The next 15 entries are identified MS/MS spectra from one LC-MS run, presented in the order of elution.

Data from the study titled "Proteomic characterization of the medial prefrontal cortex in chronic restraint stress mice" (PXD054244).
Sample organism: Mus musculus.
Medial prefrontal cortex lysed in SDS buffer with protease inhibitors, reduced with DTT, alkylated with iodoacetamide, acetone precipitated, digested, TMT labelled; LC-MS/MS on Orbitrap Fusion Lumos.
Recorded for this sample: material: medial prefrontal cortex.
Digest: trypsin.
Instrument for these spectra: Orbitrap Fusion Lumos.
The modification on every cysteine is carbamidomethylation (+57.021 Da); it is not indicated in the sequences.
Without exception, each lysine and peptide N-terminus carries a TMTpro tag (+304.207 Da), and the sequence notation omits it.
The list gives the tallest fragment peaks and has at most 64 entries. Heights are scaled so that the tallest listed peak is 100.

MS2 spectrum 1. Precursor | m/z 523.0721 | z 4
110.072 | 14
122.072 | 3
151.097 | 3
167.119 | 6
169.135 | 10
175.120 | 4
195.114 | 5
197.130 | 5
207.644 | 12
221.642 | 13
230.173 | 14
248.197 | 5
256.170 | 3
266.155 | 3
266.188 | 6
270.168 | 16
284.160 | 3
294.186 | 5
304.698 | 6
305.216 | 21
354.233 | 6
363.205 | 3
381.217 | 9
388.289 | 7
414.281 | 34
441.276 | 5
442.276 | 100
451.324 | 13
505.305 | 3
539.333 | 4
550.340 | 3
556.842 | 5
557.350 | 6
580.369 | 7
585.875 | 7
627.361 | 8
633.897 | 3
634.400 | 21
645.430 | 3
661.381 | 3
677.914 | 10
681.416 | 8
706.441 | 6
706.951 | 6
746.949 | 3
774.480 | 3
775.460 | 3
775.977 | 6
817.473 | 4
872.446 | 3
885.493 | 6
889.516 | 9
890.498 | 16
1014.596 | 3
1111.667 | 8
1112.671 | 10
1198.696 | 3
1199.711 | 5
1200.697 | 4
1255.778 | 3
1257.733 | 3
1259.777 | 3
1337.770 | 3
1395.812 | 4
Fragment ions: 451.324 (y1 +K) | 580.369 (y2 +E) | 681.416 (y3 +T) | 585.875 (y5 2+ +GK) | 634.400 (y6 2+ +P) | 677.914 (y7 2+ +S) | 775.977 (y9 2+ +PV) | 442.276 (b1 +H) | 221.642 (b1 2+) | 539.333 (b2 +P) | 270.168 (b2 2+) | 746.949 (b9-NH3 2+) | 414.281 (a1) | 167.119 (internal PP-CO) | 169.135 (internal PV-CO) | 195.114 (internal PP) | 197.130 (internal PV) | 284.160 (internal PVS) | 381.217 (internal PPVS) | 817.473 (internal PGKTE) | 110.072 (imm(H)) | 305.216 (intact tag)
Best match: HPPVSPGKTEK (confidence 0.99)

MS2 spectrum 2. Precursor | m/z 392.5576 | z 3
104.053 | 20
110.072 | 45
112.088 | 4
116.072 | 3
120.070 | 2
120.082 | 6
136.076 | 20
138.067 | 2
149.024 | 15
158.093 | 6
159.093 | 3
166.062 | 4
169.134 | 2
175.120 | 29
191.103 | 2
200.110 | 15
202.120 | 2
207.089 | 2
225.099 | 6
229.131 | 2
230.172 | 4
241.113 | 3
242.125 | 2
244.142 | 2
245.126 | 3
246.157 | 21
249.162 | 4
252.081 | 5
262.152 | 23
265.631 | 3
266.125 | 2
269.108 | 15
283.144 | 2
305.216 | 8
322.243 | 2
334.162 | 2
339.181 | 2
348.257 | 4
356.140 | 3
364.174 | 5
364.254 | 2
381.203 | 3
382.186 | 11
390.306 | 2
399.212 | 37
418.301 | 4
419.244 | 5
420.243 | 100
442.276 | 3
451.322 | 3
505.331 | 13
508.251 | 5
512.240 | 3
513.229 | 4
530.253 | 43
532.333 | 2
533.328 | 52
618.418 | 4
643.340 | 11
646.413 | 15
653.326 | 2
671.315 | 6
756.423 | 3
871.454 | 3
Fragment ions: 175.120 (y1 +R) | 262.152 (y2 +S) | 399.212 (y3 +H) | 200.110 (y3 2+) | 530.253 (y4 +M) | 265.631 (y4 2+) | 643.340 (y5 +L) | 756.423 (y6 +L) | 420.243 (b1 +D) | 533.328 (b2 +L) | 646.413 (b3 +L) | 158.093 (y1-NH3) | 244.142 (y2-H2O) | 245.126 (y2-NH3) | 381.203 (y3-H2O) | 382.186 (y3-NH3) | 191.103 (y3-H2O 2+) | 512.240 (y4-H2O) | 513.229 (y4-NH3) | 505.331 (a2) | 618.418 (a3) | 207.089 (internal HS-H2O) | 225.099 (internal HS) | 241.113 (internal MH-CO) | 269.108 (internal MH) | 356.140 (internal MHS) | 104.053 (imm(M)) | 110.072 (imm(H)) | 112.088 (imm(R-NH3)) | 305.216 (intact tag)
Best match: DLLMHSR (confidence 0.99)

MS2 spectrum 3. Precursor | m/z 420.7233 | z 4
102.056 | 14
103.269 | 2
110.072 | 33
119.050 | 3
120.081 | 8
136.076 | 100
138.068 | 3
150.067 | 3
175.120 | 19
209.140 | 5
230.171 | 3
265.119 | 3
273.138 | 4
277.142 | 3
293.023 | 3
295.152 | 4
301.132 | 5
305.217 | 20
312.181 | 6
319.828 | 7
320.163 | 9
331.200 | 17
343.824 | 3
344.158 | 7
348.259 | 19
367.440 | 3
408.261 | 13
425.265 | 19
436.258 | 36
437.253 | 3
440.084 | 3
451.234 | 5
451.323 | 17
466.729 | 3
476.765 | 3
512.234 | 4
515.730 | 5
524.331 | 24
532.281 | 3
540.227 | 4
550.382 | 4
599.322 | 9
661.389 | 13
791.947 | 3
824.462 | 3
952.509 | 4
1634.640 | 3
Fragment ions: 175.120 (y1 +R) | 312.181 (y2 +H) | 425.265 (y3 +L) | 524.331 (y4 +V) | 661.389 (y5 +H) | 331.200 (y5 2+) | 824.462 (y6 +Y) | 952.509 (y8 +GA) | 476.765 (y8 2+) | 436.258 (b1 +M) | 599.322 (b2 +Y) | 295.152 (y2-NH3) | 532.281 (y9-H2O 2+) | 408.261 (a1) | 273.138 (internal YH-CO) | 301.132 (internal YH) | 102.056 (imm(E)) | 110.072 (imm(H)) | 136.076 (imm(Y)) | 305.217 (intact tag)
Best match: MYEGAYHVLHR (confidence 0.99)

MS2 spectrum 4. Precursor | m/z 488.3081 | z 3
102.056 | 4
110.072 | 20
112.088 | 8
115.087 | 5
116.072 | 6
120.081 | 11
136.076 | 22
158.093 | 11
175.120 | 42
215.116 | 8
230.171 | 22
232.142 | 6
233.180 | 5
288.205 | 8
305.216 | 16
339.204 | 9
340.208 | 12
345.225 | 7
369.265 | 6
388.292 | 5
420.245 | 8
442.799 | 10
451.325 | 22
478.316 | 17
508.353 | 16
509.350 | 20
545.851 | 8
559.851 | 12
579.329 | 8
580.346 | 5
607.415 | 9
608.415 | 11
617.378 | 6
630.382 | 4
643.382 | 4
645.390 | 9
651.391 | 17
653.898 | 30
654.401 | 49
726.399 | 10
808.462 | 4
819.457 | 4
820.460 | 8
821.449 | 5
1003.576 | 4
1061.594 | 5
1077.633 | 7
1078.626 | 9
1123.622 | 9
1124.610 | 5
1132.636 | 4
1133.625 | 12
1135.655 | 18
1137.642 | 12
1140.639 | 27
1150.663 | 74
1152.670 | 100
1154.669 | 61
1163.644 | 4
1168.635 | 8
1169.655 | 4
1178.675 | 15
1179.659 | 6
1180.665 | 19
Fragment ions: 175.120 (y1 +R) | 232.142 (y2 +G) | 345.225 (y3 +L) | 579.329 (y5 +AY) | 726.399 (y6 +F) | 369.265 (b1 2+ +K) | 442.799 (b2 2+ +F) | 478.316 (b3 2+ +A) | 559.851 (b4 2+ +Y) | 158.093 (y1-NH3) | 215.116 (y2-NH3) | 112.088 (imm(R-NH3)) | 120.081 (imm(F)) | 136.076 (imm(Y)) | 305.216 (intact tag)
Best match: KFAYLGR (confidence 0.99)

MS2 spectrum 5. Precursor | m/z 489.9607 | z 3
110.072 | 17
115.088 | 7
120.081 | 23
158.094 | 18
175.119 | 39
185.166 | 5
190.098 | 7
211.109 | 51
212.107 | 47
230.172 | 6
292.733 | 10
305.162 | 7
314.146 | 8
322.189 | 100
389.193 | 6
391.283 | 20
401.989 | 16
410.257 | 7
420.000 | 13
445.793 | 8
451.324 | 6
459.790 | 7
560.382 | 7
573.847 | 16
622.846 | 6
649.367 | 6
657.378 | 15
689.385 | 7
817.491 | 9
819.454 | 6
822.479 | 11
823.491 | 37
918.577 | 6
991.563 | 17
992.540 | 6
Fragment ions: 175.119 (y1 +R) | 322.189 (y2 +F) | 649.367 (y5 +VID) | 410.257 (b5 2+) | 918.577 (b6 +V) | 459.790 (b6 2+) | 573.847 (b8 2+ +ID) | 158.094 (y1-NH3) | 305.162 (y2-NH3) | 689.385 (b4-NH3) | 120.081 (imm(F))
Best match: RSGTLVIDFR (confidence 0.90)

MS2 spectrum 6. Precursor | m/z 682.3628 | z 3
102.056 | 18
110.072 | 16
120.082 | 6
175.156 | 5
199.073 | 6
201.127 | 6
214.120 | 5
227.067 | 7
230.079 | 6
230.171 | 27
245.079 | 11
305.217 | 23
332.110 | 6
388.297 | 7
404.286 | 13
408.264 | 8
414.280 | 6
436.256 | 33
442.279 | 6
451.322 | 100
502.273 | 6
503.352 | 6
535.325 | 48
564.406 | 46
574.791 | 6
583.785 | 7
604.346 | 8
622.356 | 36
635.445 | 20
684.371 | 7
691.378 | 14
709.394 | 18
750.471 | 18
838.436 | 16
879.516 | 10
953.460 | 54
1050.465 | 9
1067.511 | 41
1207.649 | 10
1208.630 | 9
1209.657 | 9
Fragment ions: 451.322 (y1 +K) | 564.406 (y2 +L) | 635.445 (y3 +A) | 750.471 (y4 +D) | 879.516 (y5 +E) | 1207.649 (y8 +DNV) | 436.256 (b1 +M) | 535.325 (b2 +V) | 622.356 (b3 +S) | 709.394 (b4 +S) | 838.436 (b5 +E) | 953.460 (b6 +D) | 1067.511 (b7 +N) | 604.346 (b3-H2O) | 691.378 (b4-H2O) | 1050.465 (b7-NH3) | 408.264 (a1) | 214.120 (internal NV) | 227.067 (internal ED-H2O) | 230.079 (internal DN) | 245.079 (internal ED) | 332.110 (internal SED) | 102.056 (imm(E)) | 305.217 (intact tag)
Best match: MVSSEDNVEDALK (confidence 0.99)

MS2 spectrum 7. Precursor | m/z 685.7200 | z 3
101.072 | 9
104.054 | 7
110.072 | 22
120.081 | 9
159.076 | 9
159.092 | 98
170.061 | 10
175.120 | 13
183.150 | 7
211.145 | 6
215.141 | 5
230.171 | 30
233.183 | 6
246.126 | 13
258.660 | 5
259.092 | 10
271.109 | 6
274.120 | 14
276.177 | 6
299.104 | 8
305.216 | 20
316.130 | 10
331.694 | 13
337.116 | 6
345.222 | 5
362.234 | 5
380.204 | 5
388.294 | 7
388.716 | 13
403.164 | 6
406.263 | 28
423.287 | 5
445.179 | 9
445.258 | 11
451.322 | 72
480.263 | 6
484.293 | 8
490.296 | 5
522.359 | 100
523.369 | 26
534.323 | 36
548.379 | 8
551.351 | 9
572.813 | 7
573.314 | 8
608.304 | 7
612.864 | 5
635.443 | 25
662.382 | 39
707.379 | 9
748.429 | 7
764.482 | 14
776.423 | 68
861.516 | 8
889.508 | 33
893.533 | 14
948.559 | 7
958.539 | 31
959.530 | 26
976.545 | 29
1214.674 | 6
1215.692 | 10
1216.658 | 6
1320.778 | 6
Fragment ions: 451.322 (y1 +K) | 522.359 (y2 +A) | 635.443 (y3 +I) | 764.482 (y4 +E) | 893.533 (y5 +E) | 406.263 (b1 +T) | 534.323 (b2 +Q) | 662.382 (b3 +Q) | 776.423 (b4 +N) | 889.508 (b5 +L) | 976.545 (b6 +S) | 958.539 (b6-H2O) | 748.429 (a4) | 861.516 (a5) | 246.126 (internal SW-CO) | 259.092 (internal EE) | 274.120 (internal SW) | 316.130 (internal WE) | 403.164 (internal SWE) | 101.072 (imm(Q)) | 159.092 (imm(W)) | 305.216 (intact tag)
Best match: TQQNLSWEEIAK (confidence 0.99)

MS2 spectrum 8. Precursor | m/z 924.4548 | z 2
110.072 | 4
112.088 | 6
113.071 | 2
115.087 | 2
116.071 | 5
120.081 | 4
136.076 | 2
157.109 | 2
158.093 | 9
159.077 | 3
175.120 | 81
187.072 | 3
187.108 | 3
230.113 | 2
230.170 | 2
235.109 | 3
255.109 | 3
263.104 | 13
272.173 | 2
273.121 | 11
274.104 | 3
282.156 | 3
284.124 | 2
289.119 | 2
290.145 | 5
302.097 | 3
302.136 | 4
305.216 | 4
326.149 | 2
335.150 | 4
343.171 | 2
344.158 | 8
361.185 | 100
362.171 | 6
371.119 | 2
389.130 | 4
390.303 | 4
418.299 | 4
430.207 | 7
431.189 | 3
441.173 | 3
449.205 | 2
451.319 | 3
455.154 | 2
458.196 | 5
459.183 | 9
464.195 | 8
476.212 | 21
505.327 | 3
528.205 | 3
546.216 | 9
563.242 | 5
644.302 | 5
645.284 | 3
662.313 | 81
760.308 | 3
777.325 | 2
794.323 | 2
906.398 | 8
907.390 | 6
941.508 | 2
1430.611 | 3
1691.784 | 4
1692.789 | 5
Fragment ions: 175.120 (y1 +R) | 335.150 (y2 +C) | 464.195 (y3 +E) | 794.323 (y6 +SQD) | 907.390 (y7 +L) | 1430.611 (y11) | 418.299 (b1 +I) | 505.327 (b2 +S) | 941.508 (b5 +LYC) | 157.109 (y1-H2O) | 158.093 (y1-NH3) | 390.303 (a1) | 112.088 (imm(R-NH3)) | 136.076 (imm(Y)) | 305.216 (intact tag)
Best match: ISLYCLSQDECR (confidence 0.99)

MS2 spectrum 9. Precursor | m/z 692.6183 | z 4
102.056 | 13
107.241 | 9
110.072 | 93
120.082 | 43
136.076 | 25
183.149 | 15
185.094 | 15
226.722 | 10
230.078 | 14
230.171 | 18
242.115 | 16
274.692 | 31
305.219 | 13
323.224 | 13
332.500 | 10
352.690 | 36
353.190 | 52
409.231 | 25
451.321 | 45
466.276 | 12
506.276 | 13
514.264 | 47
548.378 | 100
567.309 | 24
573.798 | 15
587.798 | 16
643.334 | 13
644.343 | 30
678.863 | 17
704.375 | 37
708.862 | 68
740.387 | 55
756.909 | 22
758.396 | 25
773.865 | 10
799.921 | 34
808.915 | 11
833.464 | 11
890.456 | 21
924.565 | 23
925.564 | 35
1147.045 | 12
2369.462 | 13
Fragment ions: 451.321 (y1 +K) | 548.378 (y2 +P) | 274.692 (y2 2+) | 890.456 (b5) | 514.264 (b6 2+ +H) | 587.798 (b7 2+ +F) | 644.343 (b8 2+ +L) | 708.862 (b9 2+ +E) | 758.396 (b10 2+ +V) | 808.915 (b11 2+ +T) | 567.309 (y9-H2O 2+) | 799.921 (b11-H2O 2+) | 185.094 (internal SP) | 230.078 (internal DGG) | 102.056 (imm(E)) | 110.072 (imm(H)) | 120.082 (imm(F))
Best match: EQQAEHFLEVTVTDGGSSPK (confidence 0.90)

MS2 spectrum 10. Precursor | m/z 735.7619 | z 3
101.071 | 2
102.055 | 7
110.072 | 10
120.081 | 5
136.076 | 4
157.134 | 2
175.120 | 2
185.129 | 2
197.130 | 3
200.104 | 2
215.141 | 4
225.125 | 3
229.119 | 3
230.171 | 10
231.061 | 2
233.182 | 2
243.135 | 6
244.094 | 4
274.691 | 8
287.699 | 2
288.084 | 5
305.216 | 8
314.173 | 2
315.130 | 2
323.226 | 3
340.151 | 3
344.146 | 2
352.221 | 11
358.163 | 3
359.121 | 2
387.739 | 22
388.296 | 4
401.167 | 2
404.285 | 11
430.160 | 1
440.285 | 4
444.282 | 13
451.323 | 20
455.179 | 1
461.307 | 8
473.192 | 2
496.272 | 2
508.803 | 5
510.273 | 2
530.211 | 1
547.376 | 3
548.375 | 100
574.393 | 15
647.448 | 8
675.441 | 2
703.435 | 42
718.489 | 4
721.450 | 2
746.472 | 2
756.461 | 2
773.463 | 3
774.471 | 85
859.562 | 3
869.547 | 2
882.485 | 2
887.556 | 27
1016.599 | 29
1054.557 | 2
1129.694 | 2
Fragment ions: 451.323 (y1 +K) | 548.375 (y2 +P) | 274.691 (y2 2+) | 647.448 (y3 +V) | 404.285 (b1 +V) | 461.307 (b2 +G) | 574.393 (b3 +L) | 703.435 (b4 +E) | 774.471 (b5 +A) | 887.556 (b6 +I) | 1016.599 (b7 +E) | 1129.694 (b8 +L) | 756.461 (b5-H2O) | 869.547 (b6-H2O) | 675.441 (a4) | 746.472 (a5) | 859.562 (a6) | 157.134 (internal AI-CO) | 185.129 (internal AI) | 197.130 (internal VP) | 200.104 (internal GAA) | 215.141 (internal LE-CO) | 225.125 (internal LE-H2O) | 229.119 (internal LD) | 231.061 (internal DD) | 243.135 (internal LE) | 244.094 (internal DGA) | 288.084 (internal DDG) | 314.173 (internal LEA) | 315.130 (internal DGAA) | 340.151 (internal ELD-H2O) | 344.146 (internal LDD) | 358.163 (internal ELD) | 359.121 (internal DDGA) | 401.167 (internal LDDG) | 473.192 (internal ELDD) | 102.055 (imm(E)) | 305.216 (intact tag)
Best match: VGLEAIELDDGAAVPK (confidence 0.99)

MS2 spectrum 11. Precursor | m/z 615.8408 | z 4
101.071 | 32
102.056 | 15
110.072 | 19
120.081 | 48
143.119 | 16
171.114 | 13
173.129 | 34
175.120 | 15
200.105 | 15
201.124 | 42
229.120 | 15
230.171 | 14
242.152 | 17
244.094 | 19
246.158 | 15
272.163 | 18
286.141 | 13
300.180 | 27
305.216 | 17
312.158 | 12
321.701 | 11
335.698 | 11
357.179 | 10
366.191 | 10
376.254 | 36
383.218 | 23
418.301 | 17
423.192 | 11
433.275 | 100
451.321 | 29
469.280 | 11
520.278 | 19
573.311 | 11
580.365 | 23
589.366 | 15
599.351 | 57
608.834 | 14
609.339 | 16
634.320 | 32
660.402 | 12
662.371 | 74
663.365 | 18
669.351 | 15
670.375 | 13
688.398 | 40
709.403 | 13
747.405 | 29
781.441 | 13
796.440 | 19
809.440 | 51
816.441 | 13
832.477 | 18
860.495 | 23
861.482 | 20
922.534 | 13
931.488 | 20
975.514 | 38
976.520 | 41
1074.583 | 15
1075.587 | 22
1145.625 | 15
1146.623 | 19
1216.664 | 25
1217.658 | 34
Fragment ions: 175.120 (y1 +R) | 246.158 (y2 +A) | 383.218 (y3 +H) | 520.278 (y4 +H) | 634.320 (y5 +N) | 747.405 (y6 +L) | 860.495 (y7 +L) | 975.514 (y8 +D) | 1074.583 (y9 +V) | 573.311 (y10 2+ +A) | 1216.664 (y11 +A) | 608.834 (y11 2+) | 376.254 (b1 +A) | 433.275 (b2 +G) | 688.398 (b5 +PSA) | 931.488 (b7 +QD) | 1145.625 (b9 +LT) | 366.191 (y3-NH3) | 599.351 (b4-H2O) | 660.402 (a5) | 242.152 (internal VAA) | 272.163 (internal TVA) | 286.141 (internal AVD) | 357.179 (internal QDL) | 101.071 (imm(Q)) | 110.072 (imm(H)) | 305.216 (intact tag) | 609.339 (y11 2+ isotope) | 976.520 (y8 isotope) | 1146.623 (b9 isotope) | 1217.658 (y11 isotope)
Best match: AGPSAQDLTVAAVDLLNHHAR (confidence 0.99)

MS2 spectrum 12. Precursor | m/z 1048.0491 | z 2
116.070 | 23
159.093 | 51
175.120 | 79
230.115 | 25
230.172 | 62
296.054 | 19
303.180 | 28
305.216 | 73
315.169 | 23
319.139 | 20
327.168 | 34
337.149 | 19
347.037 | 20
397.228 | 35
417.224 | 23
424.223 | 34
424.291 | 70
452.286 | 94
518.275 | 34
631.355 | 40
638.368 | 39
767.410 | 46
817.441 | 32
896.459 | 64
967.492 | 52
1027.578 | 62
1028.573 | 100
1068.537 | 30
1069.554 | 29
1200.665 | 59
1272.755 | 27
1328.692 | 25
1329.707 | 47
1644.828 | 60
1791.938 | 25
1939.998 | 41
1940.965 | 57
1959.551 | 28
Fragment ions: 175.120 (y1 +R) | 303.180 (y2 +Q) | 417.224 (y3 +N) | 518.275 (y4 +T) | 631.355 (y5 +I) | 817.441 (y6 +W) | 1027.578 (y8 +PI) | 452.286 (b1 +F) | 638.368 (b2 +W) | 767.410 (b3 +E) | 896.459 (b4 +E) | 967.492 (b5 +A) | 1068.537 (b6 +T) | 424.291 (a1) | 397.228 (internal PIW) | 159.093 (imm(W)) | 305.216 (intact tag)
Best match: FWEEATPIWITNQR (confidence 0.90)

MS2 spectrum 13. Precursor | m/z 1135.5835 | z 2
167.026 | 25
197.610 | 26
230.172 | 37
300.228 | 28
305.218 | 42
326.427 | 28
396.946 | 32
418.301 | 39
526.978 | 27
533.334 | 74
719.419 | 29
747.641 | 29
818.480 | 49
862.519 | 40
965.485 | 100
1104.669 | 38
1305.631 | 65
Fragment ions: 965.485 (y8) | 1305.631 (y11 +PQD) | 418.301 (b1 +L) | 533.334 (b2 +D) | 719.419 (b3 +W) | 818.480 (b4 +V) | 305.218 (intact tag)
Best match: LDWVFPQDASQEEVFR (confidence 0.90)

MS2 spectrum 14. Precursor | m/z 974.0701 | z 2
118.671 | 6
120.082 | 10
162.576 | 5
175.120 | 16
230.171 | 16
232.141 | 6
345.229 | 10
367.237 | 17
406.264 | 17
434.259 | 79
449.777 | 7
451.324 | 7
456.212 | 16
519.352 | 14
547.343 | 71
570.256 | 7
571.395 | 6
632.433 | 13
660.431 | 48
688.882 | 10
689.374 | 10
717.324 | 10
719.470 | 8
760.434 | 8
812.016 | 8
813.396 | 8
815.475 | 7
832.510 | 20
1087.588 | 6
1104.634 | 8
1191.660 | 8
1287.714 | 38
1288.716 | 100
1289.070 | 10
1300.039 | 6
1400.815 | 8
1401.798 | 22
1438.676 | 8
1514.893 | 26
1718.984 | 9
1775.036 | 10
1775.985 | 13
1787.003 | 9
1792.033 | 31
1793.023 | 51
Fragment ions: 175.120 (y1 +R) | 232.141 (y2 +G) | 345.229 (y3 +L) | 571.395 (y5 +LI) | 832.510 (y7 +NF) | 1287.714 (y12) | 1400.815 (y13 +L) | 434.259 (b1 +E) | 547.343 (b2 +L) | 660.431 (b3 +L) | 815.475 (y7-NH3) | 406.264 (a1) | 519.352 (a2) | 632.433 (a3) | 456.212 (internal PSAAE) | 570.256 (internal PSAAEN) | 120.082 (imm(F))
Best match: ELLPSAAENFLILGR (confidence 0.99)

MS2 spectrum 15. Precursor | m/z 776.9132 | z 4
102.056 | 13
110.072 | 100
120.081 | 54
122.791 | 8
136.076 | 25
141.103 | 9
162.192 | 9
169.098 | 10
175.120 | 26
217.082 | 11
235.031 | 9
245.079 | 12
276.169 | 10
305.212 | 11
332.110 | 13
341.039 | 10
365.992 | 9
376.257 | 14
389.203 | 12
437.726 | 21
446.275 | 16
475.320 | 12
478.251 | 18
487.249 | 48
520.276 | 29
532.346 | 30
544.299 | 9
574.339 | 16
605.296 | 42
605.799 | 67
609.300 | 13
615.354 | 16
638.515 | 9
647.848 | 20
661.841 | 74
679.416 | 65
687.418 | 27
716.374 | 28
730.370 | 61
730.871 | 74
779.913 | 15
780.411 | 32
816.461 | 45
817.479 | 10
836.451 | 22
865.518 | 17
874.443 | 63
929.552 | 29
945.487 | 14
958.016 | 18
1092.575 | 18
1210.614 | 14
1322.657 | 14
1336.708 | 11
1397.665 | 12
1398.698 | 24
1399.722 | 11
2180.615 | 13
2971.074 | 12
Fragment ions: 175.120 (y1 +R) | 609.300 (y5) | 389.203 (y7 2+ +PA) | 874.443 (y8 +P) | 437.726 (y8 2+) | 945.487 (y9 +A) | 615.354 (b2 +YF) | 605.296 (b7 2+) | 1322.657 (b8 +L) | 661.841 (b8 2+) | 730.370 (b9 2+ +H) | 487.249 (b9 3+) | 779.913 (b10 2+ +V) | 520.276 (b10 3+) | 836.451 (b11 2+ +L) | 141.103 (internal AP-CO) | 169.098 (internal AP) | 102.056 (imm(E)) | 110.072 (imm(H)) | 120.081 (imm(F)) | 136.076 (imm(Y)) | 730.871 (b9 2+ isotope)
Best match: YFHLNDDLHVLIEVFAPPAEAYAR (confidence 0.90)
Apparently also in the isolation window: AVGFVSEDEYLEIQGITR, charge 3, m/z 777.41; its peaks: 276.169 (y2) | 446.275 (y4) | 475.320 (b2) | 532.346 (b3) | 679.416 (b4) | 687.418 (y6) | 816.461 (y7) | 865.518 (b6)